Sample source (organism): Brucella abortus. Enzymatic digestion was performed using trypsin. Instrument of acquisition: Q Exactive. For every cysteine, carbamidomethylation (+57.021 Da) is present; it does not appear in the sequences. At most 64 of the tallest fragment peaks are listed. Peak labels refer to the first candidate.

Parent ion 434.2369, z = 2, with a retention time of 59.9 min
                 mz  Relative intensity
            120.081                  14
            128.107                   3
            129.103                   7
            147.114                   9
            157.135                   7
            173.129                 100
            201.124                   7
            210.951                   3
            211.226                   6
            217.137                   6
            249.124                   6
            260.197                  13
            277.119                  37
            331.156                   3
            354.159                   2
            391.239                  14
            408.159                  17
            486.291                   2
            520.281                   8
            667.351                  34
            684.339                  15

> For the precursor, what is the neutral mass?
866.459 Da = 2 × (m/z − 1.00728).

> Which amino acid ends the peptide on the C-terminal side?
K, that is, lysine.

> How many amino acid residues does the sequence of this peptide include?
Peptide length = 7 residues.

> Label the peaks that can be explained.
147.114,y1
260.197,y2
391.239,y3
520.281,y4
667.351,y5
201.124,b2
129.103,y1-H2O
173.129,a2
249.124,internal FE-CO
277.119,internal FE
408.159,internal FEM
120.081,Imm-F

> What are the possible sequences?
SLFEMLK
ID confidence: confident, 99%

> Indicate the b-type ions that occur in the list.
b2.

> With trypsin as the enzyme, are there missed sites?
Zero.